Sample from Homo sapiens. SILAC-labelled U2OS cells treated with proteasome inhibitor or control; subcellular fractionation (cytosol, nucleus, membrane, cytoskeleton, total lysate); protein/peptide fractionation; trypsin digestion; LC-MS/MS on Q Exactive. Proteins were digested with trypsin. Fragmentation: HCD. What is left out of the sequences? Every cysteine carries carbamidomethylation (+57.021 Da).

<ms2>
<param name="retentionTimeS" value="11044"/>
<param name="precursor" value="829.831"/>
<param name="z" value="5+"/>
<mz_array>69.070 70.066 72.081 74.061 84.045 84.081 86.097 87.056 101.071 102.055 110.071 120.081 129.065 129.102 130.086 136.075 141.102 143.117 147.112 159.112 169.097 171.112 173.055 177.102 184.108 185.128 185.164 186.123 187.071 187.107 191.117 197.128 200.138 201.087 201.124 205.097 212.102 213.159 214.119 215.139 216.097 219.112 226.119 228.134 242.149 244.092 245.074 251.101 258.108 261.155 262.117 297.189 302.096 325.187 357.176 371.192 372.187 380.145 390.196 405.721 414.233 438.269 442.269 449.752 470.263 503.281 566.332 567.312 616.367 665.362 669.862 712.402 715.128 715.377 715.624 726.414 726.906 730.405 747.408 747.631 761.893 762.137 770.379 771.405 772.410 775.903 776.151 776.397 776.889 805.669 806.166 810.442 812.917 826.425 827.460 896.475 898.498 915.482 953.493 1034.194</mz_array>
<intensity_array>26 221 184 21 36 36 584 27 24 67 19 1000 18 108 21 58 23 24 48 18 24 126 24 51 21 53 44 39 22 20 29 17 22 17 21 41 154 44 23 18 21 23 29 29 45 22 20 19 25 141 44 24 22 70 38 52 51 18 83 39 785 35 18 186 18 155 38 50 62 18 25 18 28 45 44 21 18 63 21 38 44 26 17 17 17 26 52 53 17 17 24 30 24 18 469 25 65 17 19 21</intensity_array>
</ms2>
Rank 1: IGAEVYHNLKNVIKEKYGKDATNVGDEGGFAPNILENK
Posterior probability: 90%
Competing matches: nothing close
Elemental formula: C184H290N50O59; Calculated mass: 4144.1229 Da; Matched intensity: 86%; Backbone bonds with an ion: 15 of 37; From protein: Alpha-enolase (ENO1, P06733); Residues: 184-221; Observed mass: 4144.119 Da
What each peak is: immonium F 120.08, y7++ 414.23, immonium L/I 86.10, y7 827.46, immonium P 70.07, y8++ 449.75, immonium V 72.08, y4 503.28, int(PN) 212.10, y2 261.16, b2 171.11, y1-H2O 129.10, y3 390.20, int(PNI) 325.19, immonium E 102.06, y8 898.50, y6 730.41, y5 616.37, immonium Y 136.08, b4 371.19, y3-H2O 372.19, int(GF-CO) 177.10, int(PNILE) 567.31, y1 147.11, b3 242.15, int(VI) 213.16, int(VI-CO) 185.16, int(GGF) 262.12, int(GF) 205.10, int(GK) 186.12, y7-NH3++ 405.72, int(LEN) 357.18, immonium K-NH3 84.08, immonium E-H2O 84.05, int(PNIL) 438.27, int(FA-CO) 191.12, int(NL) 228.13, immonium N 87.06, int(GAE) 258.11, b12++ 669.86, a2 143.12, int(GA-CO) 101.07, int(AP) 169.10, int(GD) 173.06, int(AP-CO) 141.10, int(FA) 219.11, int(NV) 214.12, int(NL-CO) 200.14, int(EN) 244.09, int(GDE) 302.10, int(DA) 187.07, int(PN-CO) 184.11, b29+++ 1034.19, int(TN) 216.10, y1-NH3 130.09, y1++ 74.06, int(DE) 245.07, immonium H 110.07, y6-H2O 712.40, b5 470.26, int(GA) 129.07, p-NH3^5 826.43, b7 770.38, int(AE) 201.09